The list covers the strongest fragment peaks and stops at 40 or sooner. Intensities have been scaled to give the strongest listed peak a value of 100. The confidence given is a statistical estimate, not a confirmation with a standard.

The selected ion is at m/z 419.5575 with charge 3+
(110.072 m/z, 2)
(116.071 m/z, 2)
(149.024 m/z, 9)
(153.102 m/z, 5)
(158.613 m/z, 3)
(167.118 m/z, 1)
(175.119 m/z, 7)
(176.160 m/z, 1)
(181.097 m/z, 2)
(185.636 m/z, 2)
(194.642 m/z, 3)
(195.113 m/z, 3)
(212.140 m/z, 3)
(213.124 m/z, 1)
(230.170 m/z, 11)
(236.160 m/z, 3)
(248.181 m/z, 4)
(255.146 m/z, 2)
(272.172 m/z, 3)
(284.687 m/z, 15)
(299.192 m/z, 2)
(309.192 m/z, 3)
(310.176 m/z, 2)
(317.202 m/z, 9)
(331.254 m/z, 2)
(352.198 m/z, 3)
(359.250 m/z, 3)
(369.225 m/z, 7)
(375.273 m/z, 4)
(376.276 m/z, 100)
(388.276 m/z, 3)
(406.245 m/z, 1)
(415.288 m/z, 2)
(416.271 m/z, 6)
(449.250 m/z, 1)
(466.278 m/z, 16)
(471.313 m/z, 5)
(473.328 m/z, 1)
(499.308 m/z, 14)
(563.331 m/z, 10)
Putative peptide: [TMT6plex]-SVT[Phospho]PPPPPR (confidence 99%)
Modified residues: a TMT 6/10/11-plex tag on the N-terminus and phosphorylation on T3; Molecular formula: C51[13C]4H91N13[15N]O17P; Error: -1.8 ppm; Bonds covered: 7 of 8; Organism: Homo sapiens
Explained peaks:
ion	m/z
y4	466.278
b3-H3PO4	499.308
cleaved tag	230.170
y5	563.331
b1	317.202
y1	175.119
y3	369.225
b2	416.271
a2	388.276
y2	272.172
y3-NH3	352.198
y2-NH3	255.146
y4-NH3	449.250

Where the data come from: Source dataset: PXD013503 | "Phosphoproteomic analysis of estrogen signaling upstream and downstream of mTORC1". The sample derives from Homo sapiens. The sample: strain: MCF-7; material: cells; mixed conditions: estrogen; estrogen plus rapamycin. MS instrument: Q Exactive.